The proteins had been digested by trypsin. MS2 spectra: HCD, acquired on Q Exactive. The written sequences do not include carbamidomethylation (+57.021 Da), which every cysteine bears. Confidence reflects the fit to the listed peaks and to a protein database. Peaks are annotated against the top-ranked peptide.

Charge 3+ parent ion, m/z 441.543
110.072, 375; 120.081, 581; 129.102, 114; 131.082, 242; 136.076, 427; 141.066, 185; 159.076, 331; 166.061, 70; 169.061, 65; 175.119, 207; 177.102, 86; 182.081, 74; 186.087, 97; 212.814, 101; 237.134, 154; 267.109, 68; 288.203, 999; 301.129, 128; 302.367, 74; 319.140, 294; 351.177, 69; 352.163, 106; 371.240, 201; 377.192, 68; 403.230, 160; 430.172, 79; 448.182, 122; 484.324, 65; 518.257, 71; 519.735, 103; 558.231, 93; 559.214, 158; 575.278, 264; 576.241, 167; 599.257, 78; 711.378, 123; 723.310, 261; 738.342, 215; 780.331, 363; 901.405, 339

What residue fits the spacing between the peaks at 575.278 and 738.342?
The distance between the peaks is 163.064, which fits the residue mass of tyrosine (Y), 163.063.

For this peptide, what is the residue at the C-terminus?
Arginine [R].

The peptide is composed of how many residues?
A total of 11 residues.

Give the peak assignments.
288.203 -> y2; 136.076 -> immonium Y; 110.072 -> immonium H; 901.405 -> y7; 575.278 -> y5; 738.342 -> y6; 175.119 -> y1; 403.230 -> y3; 237.134 -> internal VH; 301.129 -> internal HY; 519.735 -> y8++; 186.087 -> b2; 518.257 -> y4; 351.177 -> internal NVH; 169.061 -> b2-NH3

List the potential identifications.
ANVHYYGDDIR [99%]

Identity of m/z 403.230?
At m/z 403.230: y3, corresponding to the last 3 residues (DIR), charge 1+.